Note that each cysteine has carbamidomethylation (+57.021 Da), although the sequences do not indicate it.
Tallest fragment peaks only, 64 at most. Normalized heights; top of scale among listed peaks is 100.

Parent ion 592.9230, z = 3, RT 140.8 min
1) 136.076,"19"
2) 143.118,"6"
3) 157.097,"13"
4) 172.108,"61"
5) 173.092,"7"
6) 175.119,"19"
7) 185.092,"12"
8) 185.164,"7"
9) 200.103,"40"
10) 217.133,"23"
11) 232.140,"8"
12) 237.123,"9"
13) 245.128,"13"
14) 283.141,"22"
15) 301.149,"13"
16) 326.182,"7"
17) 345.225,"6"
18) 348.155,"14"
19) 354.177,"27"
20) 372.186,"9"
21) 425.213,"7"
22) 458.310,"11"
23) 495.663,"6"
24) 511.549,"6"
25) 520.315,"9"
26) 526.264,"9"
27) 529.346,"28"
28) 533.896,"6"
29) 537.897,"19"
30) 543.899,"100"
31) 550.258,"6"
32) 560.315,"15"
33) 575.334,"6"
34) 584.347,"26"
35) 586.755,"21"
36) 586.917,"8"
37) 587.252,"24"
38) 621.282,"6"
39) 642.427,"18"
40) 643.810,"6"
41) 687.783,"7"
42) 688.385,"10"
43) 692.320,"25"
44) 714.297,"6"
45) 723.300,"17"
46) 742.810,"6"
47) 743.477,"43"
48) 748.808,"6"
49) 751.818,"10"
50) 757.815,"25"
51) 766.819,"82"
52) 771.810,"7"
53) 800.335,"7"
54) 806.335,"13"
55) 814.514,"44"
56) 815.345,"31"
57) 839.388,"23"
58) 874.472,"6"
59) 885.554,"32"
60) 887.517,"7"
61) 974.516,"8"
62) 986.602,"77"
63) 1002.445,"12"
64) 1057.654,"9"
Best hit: FPSASDMESVQGSIQR and a calcium ion in place of two protons (+37.947 Da), position not fixed by the fragments
Confidence in the match: 90%
Observed mass: 1775.747 Da
Ion assignments:
1) 136.076,"19" ?
2) 143.118,"6" ?
3) 157.097,"13" ?
4) 172.108,"61" ?
5) 173.092,"7" ?
6) 175.119,"19" y1
7) 185.092,"12" ?
8) 185.164,"7" ?
9) 200.103,"40" ?
10) 217.133,"23" a2
11) 232.140,"8" ?
12) 237.123,"9" ?
13) 245.128,"13" b2
14) 283.141,"22" ?
15) 301.149,"13" ?
16) 326.182,"7" ?
17) 345.225,"6" ?
18) 348.155,"14" ?
19) 354.177,"27" ?
20) 372.186,"9" int SVQG
21) 425.213,"7" ?
22) 458.310,"11" ?
23) 495.663,"6" ?
24) 511.549,"6" y14^3
25) 520.315,"9" ?
26) 526.264,"9" ?
27) 529.346,"28" ?
28) 533.896,"6" ?
29) 537.897,"19" ?
30) 543.899,"100" y15^3
31) 550.258,"6" ?
32) 560.315,"15" y5
33) 575.334,"6" ?
34) 584.347,"26" ?
35) 586.755,"21" y10^2
36) 586.917,"8" prec-18^3
37) 587.252,"24" prec-17^3
38) 621.282,"6" ?
39) 642.427,"18" ?
40) 643.810,"6" ?
41) 687.783,"7" y12^2
42) 688.385,"10" ?
43) 692.320,"25" ?
44) 714.297,"6" y13-18^2
45) 723.300,"17" y13^2
46) 742.810,"6" ?
47) 743.477,"43" ?
48) 748.808,"6" ?
49) 751.818,"10" ?
50) 757.815,"25" y14-18^2
51) 766.819,"82" y14^2
52) 771.810,"7" ?
53) 800.335,"7" ?
54) 806.335,"13" y15-18^2
55) 814.514,"44" ?
56) 815.345,"31" y15^2
57) 839.388,"23" ?
58) 874.472,"6" y8
59) 885.554,"32" ?
60) 887.517,"7" ?
61) 974.516,"8" ?
62) 986.602,"77" ?
63) 1002.445,"12" ?
64) 1057.654,"9" ?

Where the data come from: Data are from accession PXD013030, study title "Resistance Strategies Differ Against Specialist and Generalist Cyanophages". Experimental condition: organism: Synechococcus; treatment: uninfected. Peptides were produced with trypsin as the protease. Instrument = Q Exactive; fragmentation = HCD.